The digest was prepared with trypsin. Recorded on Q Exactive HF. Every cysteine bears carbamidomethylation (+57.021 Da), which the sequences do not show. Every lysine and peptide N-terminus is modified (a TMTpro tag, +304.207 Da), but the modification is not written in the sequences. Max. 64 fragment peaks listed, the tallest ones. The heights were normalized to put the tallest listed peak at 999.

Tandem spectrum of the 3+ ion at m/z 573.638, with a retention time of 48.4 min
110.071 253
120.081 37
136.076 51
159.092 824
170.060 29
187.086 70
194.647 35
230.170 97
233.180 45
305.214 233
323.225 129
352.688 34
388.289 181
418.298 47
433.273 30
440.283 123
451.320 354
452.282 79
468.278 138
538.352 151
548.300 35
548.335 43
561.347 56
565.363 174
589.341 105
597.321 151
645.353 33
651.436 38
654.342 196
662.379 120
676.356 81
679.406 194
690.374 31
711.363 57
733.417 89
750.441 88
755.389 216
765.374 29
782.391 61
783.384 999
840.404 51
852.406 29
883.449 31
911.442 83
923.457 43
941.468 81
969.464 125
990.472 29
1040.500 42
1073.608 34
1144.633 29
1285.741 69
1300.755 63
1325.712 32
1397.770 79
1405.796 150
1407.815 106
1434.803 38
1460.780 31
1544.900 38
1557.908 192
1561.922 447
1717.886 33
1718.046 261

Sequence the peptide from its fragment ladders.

Charge 3+ and m/z 573.638 put the neutral mass of the precursor at 1717.892 Da.

The y series goes from the C-terminus, and its starting value is water plus a proton (19.018):
y1 451.320: +432.302 = K(+304.21)
y2 565.363: +114.043 = N
y3 679.406: +114.043 = N
y4 750.441: +71.035 = A
The whole peptide (MH+) lies 968.46 above the last y ion, matching a gap, not read here

b series, N-terminal residue first, counted from a proton (1.007):
b1 468.278: +467.271 = Y with the terminal +304.21
b2 597.321: +129.043 = E
b3 654.342: +57.021 = G
b4 783.384: +129.042 = E
b5 969.464: +186.080 = W
b6 1040.500: +71.036 = A
MH+ less water exceeds the last b ion by 660.39, corresponding to a gap, not read here

The match is the peptide YEGEWANNK. Its calculated mass is 1717.892 Da.

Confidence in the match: secure, 99%
What each peak is: 783.38 b4 | 159.09 W immonium | 451.32 y1 | 305.21 whole tag | 755.39 a4 | 654.34 b3 | 679.41 y3 | 565.36 y2 | 597.32 b2 | 468.28 b1 | 969.46 b5 | 440.28 a1 | 662.38 y3-NH3 | 733.42 y4-NH3 | 750.44 y4 | 941.47 a5 | 136.08 Y immonium | 548.34 y2-NH3 | 1040.50 b6 | 765.37 b4-H2O